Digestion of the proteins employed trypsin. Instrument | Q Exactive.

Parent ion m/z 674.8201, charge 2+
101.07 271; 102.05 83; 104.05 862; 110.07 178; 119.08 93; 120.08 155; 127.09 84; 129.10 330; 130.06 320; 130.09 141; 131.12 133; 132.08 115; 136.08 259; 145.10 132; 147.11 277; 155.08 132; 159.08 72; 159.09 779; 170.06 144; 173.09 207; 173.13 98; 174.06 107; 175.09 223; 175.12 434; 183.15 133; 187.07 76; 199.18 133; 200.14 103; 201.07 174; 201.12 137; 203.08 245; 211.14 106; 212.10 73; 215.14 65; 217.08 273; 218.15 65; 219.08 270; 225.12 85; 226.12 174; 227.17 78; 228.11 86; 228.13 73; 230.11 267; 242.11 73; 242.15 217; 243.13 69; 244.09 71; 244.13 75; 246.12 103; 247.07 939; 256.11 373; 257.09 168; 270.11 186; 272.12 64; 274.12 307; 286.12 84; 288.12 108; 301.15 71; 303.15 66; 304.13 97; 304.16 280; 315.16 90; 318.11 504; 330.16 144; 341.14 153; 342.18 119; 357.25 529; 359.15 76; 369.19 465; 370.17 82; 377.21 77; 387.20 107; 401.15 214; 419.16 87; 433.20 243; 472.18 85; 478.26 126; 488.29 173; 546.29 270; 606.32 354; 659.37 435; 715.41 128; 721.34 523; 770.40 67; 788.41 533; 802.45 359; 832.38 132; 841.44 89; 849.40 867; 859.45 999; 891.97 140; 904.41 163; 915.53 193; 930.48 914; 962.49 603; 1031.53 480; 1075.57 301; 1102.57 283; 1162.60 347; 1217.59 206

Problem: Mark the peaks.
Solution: 175.12 [y1]; 304.16 [y2]; 433.20 [y3]; 546.29 [y4]; 659.37 [y5]; 788.41 [y6]; 859.45 [y7]; 930.48 [y8]; 1031.53 [y9]; 1102.57 [y10]; 1217.59 [y11]; 247.07 [b2]; 318.11 [b3]; 419.16 [b4]; 770.40 [y6-H2O]; 841.44 [y7-H2O]; 401.15 [b4-H2O]; 472.18 [b5-H2O]; 219.08 [a2]; 226.12 [int(ATA-H2O)]; 244.13 [int(ATA)]; 270.11 [int(DAT-H2O)]; 272.12 [int(AAE)]; 288.12 [int(DAT)]; 315.16 [int(ATAA)]; 359.15 [int(DATA)]; 102.05 [E immonium]; 104.05 [M immonium]

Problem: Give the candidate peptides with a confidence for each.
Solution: MDATAAELIEER [90%]
Likely interfering peptide: WSLLQDQTTTR/2 at m/z 674.85, with 274.12 [b2]; 377.21 [y3]; 387.20 [b3]; 478.26 [y4]; 606.32 [y5]; 721.34 [y6]; 849.40 [y7]; 962.49 [y8]; 1075.57 [y9]; 1162.60 [y10]